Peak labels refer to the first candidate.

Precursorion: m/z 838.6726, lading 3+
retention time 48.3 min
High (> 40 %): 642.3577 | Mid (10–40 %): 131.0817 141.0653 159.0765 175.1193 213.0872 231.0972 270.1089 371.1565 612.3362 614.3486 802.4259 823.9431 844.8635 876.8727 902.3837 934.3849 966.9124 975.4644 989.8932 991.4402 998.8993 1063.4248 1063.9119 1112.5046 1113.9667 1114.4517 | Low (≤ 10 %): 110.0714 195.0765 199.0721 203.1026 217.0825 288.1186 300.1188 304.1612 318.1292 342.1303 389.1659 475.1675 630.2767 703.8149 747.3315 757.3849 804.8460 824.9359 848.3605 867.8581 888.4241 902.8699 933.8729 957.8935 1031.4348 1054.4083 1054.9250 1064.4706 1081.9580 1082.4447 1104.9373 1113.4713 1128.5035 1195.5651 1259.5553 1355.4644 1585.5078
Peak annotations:
110.07 imm. H
131.08 a2
141.07 b2-H2O
159.08 b2
175.12 y1
199.07 int SE-H2O
203.10 int ET-CO
213.09 int DP
217.08 int SE
231.10 int ET
270.11 b3-H2O
288.12 b3
300.12 int SET-H2O
304.16 y2
318.13 int SET
371.16 b4-H2O
389.17 b4
475.17 int TEEN[Deamidated]
630.28 y10^2+
642.36 y5
703.81 y11^2+
747.33 y12^2+
757.38 y6
804.85 y13^2+
848.36 y14^2+
867.86 y15-H2O^2+
876.87 y15^2+
888.42 y7
902.38 y16-CH4SO^2+
934.38 y16^2+
966.91 y17-CH4SO^2+
975.46 y8
989.89 y17-H2O^2+
998.90 y17^2+
1031.43 y18-CH4SO^2+
1054.41 y18-H2O^2+
1054.93 y18-NH3^2+
1063.42 y18^2+
1081.96 y19-CH4SO^2+
1104.94 y19-H2O^2+
1112.50 y9
1113.97 y19^2+
1259.56 y10
Sequence: ASETEEN[Deamidated]GSDSFM[Oxidation]HSMDPQLER (moderate) or ASETEEN[Deamidated]GSDSFMH[Oxidation]SMDPQLER (very weak)
The fragments leave the site open.
Neutral mass: 2512.996 Da

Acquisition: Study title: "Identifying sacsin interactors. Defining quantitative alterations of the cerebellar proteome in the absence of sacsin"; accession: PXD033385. The study covers Homo sapiens and Mus musculus. The proteins had been digested by trypsin. Fragmentation by HCD.